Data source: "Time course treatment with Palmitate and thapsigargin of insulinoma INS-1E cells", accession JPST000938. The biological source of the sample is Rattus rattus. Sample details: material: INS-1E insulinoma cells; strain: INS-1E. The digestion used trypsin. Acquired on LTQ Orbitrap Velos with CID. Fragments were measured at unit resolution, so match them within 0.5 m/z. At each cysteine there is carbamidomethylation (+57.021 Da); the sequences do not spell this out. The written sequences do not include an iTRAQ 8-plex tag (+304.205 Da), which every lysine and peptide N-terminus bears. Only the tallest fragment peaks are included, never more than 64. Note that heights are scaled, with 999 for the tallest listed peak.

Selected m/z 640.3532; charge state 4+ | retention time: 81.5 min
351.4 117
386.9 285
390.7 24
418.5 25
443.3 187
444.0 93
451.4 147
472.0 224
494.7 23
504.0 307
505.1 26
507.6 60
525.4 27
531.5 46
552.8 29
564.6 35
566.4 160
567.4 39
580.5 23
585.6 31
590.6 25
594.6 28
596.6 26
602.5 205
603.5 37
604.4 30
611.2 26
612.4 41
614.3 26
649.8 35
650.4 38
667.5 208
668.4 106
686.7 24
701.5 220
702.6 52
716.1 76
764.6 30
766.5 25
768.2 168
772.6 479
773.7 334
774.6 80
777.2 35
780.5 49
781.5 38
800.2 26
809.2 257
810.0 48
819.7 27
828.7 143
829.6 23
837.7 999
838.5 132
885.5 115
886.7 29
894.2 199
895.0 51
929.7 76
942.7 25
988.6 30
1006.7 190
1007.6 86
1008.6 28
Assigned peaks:
* 837.7 = y12^2
* 772.6 = b5
* 504.0 = y6^2
* 386.9 = b5^2
* 809.2 = y11^2
* 701.5 = b4
* 667.5 = y3
* 602.5 = b3
* 894.2 = y13^2
* 1006.7 = y6
* 768.2 = b12-18^2
* 566.4 = y2
* 451.4 = y1
* 828.7 = y12-18^2
* 351.4 = b4^2
* 668.4 = y3 iso1
* 1007.6 = y6 iso1
* 716.1 = y9^2
* 702.6 = b4 iso1
* 780.5 = y4
* 531.5 = b2
* 567.4 = y2 iso1
* 650.4 = y3-17
* 603.5 = b3 iso1
* 418.5 = b1
* 942.7 = b7
Peptide: LLAVAIGADCTYPELTDK
Probability: 99%
Lower-ranked matches: -
Mods: only the fixed ones
Chemical formula: C100[13C]14H188N26[15N]2O35S
Precursor mass error: -3.4 ppm
Share of listed intensity explained: 68%
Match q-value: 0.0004
Protein: DIS3 homolog, exosome endoribonuclease and 3'-5' exoribonuclease (Dis3, F7EPZ4)
Precursor neutral mass: 2557.384 Da
Order not shown by the fragments: A8-D9, C10-Y12, P13-E14